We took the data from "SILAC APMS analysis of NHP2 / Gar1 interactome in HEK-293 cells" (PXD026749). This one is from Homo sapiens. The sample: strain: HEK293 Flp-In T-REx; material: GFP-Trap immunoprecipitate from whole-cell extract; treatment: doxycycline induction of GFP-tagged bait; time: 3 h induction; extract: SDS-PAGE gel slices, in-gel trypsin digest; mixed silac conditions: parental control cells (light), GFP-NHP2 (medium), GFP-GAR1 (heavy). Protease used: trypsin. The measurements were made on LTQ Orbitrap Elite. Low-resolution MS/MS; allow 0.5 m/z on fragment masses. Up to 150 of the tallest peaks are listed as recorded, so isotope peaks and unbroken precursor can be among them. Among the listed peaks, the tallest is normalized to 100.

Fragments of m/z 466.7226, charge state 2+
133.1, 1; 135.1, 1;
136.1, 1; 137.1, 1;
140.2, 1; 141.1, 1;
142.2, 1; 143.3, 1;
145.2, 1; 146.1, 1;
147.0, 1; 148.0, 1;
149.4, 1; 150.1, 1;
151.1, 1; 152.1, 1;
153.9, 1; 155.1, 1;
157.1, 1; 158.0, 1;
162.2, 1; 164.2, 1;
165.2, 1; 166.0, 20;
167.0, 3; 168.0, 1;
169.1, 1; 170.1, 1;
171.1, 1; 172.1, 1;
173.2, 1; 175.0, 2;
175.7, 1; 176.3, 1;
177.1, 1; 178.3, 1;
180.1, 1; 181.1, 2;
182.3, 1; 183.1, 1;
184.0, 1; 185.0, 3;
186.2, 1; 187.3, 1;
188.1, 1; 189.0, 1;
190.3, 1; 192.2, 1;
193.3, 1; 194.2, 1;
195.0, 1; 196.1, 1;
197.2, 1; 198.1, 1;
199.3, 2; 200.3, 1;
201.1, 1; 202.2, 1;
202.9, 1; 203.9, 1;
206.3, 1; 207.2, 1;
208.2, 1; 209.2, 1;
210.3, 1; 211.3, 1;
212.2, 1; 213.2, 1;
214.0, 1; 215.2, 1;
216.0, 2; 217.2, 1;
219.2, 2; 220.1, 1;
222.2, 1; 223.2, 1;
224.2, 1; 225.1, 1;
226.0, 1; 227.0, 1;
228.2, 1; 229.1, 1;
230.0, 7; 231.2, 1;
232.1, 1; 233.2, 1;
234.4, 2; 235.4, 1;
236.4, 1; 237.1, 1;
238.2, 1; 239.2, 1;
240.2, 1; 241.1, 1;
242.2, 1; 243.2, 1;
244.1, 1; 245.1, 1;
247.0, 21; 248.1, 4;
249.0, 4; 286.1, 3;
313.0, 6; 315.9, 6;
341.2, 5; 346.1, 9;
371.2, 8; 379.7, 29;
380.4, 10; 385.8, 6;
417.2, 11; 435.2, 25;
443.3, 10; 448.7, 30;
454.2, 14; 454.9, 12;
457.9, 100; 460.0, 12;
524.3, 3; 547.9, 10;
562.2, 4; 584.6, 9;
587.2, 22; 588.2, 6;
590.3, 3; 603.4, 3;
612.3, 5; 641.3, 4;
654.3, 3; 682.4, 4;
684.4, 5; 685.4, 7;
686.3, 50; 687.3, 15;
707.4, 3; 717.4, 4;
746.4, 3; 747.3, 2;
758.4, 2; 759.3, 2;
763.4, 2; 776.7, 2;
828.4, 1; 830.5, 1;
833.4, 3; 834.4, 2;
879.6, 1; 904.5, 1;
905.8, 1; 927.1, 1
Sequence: VM(ox)VTDADR(+10)
Probability: 98%
Alternative assignments: none in contention
Modifications: oxidation on M2 and a heavy SILAC label on R8
Theoretical neutral mass: 931.4309 Da
Mass error: -0.2 ppm
Backbone bonds with an ion: 5 of 7
Protein match: General transcription factor II-I (GTF2I, P78347)
Order taken from the database: T4-D5, A6-D7
Labelled peaks:
m/z 185.0: y1 +R(+10)
m/z 371.2: y3 +AD
m/z 587.2: y5 +TD
m/z 686.3: y6 +V
m/z 833.4: y7 +M(ox)
m/z 417.2: y7++
m/z 247.0: b2 +VM(ox)
m/z 346.1: b3 +V
m/z 562.2: b5 +TD
m/z 457.9: parent-H2O++
m/z 588.2: y5 M+1
m/z 687.3: y6 M+1
m/z 834.4: y7 M+1